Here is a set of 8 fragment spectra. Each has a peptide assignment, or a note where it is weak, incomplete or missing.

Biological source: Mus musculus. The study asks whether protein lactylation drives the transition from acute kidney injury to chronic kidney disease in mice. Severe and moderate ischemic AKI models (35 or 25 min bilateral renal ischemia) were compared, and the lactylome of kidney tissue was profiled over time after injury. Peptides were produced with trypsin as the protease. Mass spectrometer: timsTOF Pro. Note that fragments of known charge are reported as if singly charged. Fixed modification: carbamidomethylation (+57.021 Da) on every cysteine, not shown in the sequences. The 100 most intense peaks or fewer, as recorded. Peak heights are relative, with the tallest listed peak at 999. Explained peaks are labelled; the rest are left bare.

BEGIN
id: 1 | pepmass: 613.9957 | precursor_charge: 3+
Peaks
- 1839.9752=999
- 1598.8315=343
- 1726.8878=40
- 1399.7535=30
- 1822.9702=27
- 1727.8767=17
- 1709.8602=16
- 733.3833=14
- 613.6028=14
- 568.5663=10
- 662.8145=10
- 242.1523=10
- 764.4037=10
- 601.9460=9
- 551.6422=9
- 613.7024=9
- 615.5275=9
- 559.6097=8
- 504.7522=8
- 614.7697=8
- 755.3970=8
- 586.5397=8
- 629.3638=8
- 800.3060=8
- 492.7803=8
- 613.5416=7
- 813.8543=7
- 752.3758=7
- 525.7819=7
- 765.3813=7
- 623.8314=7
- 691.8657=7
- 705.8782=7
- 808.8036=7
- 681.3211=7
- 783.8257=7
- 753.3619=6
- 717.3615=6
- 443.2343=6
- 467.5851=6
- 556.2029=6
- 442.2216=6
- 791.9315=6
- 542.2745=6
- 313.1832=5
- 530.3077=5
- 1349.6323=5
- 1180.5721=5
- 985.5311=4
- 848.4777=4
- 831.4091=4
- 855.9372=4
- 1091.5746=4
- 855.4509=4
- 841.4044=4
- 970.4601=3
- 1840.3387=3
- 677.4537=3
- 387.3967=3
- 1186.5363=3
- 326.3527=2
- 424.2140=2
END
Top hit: unidentified

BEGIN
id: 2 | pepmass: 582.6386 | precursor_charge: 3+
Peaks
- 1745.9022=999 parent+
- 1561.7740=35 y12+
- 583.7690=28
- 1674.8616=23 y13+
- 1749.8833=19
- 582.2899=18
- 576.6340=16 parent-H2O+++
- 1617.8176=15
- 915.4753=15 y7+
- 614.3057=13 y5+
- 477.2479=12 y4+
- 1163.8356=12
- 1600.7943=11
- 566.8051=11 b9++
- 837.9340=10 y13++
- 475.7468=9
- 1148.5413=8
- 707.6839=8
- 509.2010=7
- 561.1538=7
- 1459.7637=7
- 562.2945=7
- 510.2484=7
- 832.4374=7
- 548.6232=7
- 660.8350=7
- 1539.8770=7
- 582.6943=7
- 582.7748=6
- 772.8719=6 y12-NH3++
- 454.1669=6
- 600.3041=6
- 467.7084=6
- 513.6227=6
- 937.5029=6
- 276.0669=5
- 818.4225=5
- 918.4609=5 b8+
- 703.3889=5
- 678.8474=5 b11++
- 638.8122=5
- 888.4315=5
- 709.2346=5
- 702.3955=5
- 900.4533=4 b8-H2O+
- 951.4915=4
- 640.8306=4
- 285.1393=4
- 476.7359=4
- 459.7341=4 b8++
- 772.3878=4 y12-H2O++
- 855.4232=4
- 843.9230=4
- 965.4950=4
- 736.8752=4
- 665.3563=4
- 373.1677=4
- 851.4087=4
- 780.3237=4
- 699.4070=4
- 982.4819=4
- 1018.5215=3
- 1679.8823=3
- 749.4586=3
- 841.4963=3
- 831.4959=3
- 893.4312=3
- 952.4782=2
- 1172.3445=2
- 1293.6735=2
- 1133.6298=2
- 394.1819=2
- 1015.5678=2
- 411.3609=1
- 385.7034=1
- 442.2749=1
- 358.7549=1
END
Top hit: ALERPYTSK[hydroxyisobutyryl]HSWGK
Confidence: 40%

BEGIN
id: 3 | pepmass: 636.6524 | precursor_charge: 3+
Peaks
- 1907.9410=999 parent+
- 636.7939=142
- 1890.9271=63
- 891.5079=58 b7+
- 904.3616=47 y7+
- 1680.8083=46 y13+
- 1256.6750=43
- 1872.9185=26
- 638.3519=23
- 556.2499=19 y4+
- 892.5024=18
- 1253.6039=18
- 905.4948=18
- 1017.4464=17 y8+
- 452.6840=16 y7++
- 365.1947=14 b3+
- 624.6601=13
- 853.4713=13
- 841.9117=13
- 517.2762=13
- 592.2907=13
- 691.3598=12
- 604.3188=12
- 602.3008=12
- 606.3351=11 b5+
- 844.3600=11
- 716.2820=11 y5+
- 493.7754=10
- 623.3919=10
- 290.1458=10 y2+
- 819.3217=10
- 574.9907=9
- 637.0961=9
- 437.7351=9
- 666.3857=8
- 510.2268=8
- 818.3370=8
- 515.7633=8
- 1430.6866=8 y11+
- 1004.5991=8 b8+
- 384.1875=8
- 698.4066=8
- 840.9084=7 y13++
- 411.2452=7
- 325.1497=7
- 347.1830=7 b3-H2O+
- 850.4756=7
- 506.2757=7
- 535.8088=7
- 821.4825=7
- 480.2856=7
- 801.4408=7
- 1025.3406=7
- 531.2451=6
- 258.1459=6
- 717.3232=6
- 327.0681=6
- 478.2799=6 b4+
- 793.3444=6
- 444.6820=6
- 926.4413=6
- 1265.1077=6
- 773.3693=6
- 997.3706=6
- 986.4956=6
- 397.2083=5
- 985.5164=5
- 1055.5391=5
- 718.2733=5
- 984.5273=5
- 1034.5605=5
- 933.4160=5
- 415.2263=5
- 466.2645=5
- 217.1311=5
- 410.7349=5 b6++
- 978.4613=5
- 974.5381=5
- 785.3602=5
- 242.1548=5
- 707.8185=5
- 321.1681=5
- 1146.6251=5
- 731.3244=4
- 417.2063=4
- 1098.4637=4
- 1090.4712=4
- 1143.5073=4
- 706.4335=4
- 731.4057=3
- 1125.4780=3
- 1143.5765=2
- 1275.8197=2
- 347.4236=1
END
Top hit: NLHLQK[hydroxyisobutyryl]ALSTCEHDR
Confidence: 90%
Chemical formula: C79H130N26O27S | Share of listed intensity explained: 61% | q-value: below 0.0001

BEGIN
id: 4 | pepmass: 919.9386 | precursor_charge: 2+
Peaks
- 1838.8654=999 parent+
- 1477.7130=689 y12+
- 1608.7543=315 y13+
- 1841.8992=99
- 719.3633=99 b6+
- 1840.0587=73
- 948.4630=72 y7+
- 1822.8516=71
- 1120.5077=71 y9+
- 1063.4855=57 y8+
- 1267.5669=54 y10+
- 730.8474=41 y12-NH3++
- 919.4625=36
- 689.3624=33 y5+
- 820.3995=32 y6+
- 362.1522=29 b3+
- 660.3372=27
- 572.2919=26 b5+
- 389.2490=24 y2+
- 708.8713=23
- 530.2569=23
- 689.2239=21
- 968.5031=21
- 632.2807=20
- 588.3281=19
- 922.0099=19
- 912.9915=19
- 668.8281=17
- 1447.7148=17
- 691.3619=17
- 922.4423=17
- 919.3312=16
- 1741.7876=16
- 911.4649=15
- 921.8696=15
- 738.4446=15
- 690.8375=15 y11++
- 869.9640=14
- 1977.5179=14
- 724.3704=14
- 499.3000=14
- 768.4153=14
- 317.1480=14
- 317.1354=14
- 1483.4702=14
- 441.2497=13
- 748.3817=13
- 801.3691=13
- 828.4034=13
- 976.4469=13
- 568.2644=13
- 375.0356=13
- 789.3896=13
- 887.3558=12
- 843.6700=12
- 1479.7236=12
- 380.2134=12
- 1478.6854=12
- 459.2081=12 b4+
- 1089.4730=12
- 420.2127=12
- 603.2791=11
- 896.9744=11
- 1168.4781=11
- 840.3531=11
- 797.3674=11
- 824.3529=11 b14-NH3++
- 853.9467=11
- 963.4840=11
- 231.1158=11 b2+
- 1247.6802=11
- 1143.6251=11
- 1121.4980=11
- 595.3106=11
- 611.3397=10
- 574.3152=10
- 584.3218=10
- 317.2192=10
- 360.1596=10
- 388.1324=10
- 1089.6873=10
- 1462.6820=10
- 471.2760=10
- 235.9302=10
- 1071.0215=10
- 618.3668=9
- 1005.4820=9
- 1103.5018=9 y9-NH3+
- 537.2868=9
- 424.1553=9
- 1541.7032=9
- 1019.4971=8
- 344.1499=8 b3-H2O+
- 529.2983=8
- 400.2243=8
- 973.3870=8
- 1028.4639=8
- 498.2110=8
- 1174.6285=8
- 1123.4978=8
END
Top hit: VMMPLFGDQMDNAK[hydroxyisobutyryl]R
Confidence: 90%
Chemical formula: C78H127N21O24S3 | Share of listed intensity explained: 68% | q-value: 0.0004

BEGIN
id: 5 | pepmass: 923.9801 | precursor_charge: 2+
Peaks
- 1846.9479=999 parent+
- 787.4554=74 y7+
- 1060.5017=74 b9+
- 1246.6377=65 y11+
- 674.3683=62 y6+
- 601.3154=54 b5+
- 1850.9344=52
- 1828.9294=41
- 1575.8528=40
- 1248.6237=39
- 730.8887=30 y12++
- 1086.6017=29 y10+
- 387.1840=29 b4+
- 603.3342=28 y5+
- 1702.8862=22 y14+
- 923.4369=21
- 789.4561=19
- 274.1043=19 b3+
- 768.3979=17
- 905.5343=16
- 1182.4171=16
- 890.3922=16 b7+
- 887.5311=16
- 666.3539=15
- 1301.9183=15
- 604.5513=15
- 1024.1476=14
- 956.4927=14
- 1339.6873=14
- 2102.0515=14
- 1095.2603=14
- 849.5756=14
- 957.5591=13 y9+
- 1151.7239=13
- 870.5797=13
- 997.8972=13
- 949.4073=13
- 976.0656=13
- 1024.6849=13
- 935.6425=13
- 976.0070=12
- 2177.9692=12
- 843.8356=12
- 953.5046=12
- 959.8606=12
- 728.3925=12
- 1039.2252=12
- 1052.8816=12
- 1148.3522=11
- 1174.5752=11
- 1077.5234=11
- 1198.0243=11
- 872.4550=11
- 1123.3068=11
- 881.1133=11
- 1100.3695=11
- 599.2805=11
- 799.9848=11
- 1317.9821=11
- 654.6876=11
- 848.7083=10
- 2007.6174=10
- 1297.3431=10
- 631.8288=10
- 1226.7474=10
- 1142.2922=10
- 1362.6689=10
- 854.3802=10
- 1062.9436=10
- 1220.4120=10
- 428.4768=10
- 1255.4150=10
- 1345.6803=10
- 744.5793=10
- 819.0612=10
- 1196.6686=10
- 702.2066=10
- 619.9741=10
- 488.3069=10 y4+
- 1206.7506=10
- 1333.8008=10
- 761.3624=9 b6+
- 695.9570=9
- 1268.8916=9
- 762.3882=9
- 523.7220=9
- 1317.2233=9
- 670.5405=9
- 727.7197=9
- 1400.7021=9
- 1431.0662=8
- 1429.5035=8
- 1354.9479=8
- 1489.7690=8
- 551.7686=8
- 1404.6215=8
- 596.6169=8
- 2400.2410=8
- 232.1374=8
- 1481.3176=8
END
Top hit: SGELK[hydroxyisobutyryl]CEAVIADILDK
Confidence: 90%
Chemical formula: C79H135N19O29S | Share of listed intensity explained: 59% | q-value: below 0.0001

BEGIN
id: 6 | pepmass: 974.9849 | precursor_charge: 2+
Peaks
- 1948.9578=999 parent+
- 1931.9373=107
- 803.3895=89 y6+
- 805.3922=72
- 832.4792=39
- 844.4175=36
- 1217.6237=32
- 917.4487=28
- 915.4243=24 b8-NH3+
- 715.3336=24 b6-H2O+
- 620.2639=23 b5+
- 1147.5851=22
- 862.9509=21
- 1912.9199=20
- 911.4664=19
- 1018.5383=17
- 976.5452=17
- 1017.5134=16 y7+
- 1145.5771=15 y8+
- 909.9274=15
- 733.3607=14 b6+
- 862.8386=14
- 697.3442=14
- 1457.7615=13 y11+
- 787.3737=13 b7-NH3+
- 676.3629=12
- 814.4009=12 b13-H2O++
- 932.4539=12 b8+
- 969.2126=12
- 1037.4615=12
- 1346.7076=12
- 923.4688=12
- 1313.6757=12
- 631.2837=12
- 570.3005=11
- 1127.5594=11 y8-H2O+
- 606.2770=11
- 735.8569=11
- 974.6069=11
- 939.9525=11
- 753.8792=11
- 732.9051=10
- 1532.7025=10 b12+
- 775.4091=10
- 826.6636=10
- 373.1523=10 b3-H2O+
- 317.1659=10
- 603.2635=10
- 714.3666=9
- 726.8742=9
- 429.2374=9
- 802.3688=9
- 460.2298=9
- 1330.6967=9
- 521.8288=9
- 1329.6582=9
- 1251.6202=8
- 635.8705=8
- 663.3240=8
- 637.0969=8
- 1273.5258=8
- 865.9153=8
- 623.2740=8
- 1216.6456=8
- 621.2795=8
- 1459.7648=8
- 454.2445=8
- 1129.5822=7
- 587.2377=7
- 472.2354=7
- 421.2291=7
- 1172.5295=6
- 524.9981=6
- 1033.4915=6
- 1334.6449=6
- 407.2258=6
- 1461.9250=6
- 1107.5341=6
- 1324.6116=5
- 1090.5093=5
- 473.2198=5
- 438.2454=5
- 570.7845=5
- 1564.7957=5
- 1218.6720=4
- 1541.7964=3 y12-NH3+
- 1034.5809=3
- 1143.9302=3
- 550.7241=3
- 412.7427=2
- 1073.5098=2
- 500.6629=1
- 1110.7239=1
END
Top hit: EFNTQLAQK[hydroxyisobutyryl]EQELER
Confidence: 40%

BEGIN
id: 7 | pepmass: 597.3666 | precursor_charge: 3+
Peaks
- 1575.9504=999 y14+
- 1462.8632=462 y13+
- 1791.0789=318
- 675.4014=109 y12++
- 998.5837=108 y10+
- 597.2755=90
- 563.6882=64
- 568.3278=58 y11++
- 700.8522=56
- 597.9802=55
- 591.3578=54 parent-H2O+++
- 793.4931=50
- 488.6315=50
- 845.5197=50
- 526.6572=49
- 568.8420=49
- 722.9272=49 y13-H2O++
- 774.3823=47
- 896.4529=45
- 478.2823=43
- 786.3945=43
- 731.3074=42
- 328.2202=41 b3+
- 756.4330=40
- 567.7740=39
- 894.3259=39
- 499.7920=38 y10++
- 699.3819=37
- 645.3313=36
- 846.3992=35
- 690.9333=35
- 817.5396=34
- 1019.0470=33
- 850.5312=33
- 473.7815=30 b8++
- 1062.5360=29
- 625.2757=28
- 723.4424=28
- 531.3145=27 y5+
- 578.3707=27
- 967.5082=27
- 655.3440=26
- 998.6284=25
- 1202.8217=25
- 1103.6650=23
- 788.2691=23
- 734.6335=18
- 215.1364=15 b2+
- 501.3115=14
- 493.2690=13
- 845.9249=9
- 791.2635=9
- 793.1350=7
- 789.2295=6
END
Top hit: TLILK[hydroxyisobutyryl]HPGLSIGVVEK
Confidence: 40%

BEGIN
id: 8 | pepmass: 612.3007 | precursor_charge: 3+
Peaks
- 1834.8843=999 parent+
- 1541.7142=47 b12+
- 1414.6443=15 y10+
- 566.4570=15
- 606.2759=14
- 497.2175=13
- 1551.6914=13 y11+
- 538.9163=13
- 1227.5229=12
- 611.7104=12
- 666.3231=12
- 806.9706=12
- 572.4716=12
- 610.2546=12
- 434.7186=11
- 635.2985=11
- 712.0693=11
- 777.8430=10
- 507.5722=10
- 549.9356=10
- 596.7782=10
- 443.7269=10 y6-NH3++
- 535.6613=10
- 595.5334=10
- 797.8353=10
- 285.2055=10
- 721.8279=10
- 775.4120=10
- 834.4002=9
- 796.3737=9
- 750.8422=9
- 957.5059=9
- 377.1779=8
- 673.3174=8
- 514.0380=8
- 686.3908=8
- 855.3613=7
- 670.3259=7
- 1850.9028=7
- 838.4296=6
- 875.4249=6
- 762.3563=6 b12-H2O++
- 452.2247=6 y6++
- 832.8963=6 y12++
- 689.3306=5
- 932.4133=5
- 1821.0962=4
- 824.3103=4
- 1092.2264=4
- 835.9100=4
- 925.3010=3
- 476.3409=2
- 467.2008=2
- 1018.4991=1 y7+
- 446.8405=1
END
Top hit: GIIHHVCDEHK[hydroxyisobutyryl]EFK
Confidence: 30%
Alternatives: GIIHHVCDEHKEFK[hydroxyisobutyryl], probability 5%
The site of the modification is ambiguous.